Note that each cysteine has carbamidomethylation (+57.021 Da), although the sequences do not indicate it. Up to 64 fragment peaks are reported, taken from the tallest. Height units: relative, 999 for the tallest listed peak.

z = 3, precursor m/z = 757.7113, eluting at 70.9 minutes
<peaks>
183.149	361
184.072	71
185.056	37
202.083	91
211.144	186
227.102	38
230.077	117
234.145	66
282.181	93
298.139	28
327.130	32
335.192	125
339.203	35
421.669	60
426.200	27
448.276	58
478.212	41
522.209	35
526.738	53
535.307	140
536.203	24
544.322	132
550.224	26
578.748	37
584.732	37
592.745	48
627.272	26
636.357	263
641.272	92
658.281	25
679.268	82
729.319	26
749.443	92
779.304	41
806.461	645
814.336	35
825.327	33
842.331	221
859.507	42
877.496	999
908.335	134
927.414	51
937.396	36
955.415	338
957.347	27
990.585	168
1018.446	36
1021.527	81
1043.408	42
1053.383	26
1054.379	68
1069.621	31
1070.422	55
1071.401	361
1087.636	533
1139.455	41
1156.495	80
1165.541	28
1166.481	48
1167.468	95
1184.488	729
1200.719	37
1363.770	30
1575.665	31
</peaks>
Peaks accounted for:
* 234.15 = y2 +SK
* 335.19 = y3 +T
* 448.28 = y4 +L
* 535.31 = y5 +S
* 636.36 = y6 +T
* 749.44 = y7 +L
* 806.46 = y8 +G
* 877.50 = y9 +A
* 990.59 = y10 +I
* 1087.64 = y11 +P
* 544.32 = y11²⁺
* 1200.72 = y12 +L
* 1363.77 = y13 +Y
* 1021.53 = y19²⁺
* 230.08 = b2 +ND
* 327.13 = b3 +P
* 908.34 = b8
* 1071.40 = b9 +Y
* 536.20 = b9²⁺
* 1184.49 = b10 +L
* 592.75 = b10²⁺
* 641.27 = b11²⁺ +P
* 1069.62 = y11-H2O
* 1053.38 = b9-H2O
* 1054.38 = b9-NH3
* 1166.48 = b10-H2O
* 1167.47 = b10-NH3
* 202.08 = a2
* 1043.41 = a9
* 1156.50 = a10
* 183.15 = LP-CO internal
* 211.14 = LP internal
* 227.10 = PE internal
* 282.18 = PIA internal
* 298.14 = PEA internal
* 339.20 = PIAG internal
* 550.22 = PEAN(+0.98)H internal
* 679.27 = PEAN(+0.98)HE internal
Top candidate: NDPEAN(+0.98)HEYLPIAGLTSLTSK
P(correct): 0.90
Next best: n/a
Mods: deamidation on N6 | Backbone bonds with an ion: 14 of 20 | Protein: Aspartate aminotransferase (SMACR_01203, A0A8S8ZXZ0) | Residues: 126-146 | Protein's organism: Sordaria macrospora | Residues whose order the peaks leave open: N1-D2, E4-E8, S20-K21

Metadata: The biological source of the sample is Sordaria macrospora. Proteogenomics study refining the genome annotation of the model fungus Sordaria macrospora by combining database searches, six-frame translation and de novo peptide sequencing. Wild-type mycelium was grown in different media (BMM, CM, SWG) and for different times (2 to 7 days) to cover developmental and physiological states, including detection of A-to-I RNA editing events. Experimental condition: strain: R19027 (wild type); genotype: wild type; genome: PRJNA391581; material: mycelium; time: 7 days; medium: BMM liquid medium; method: trypsin digestion, pH 8. Protein digestion was performed with trypsin.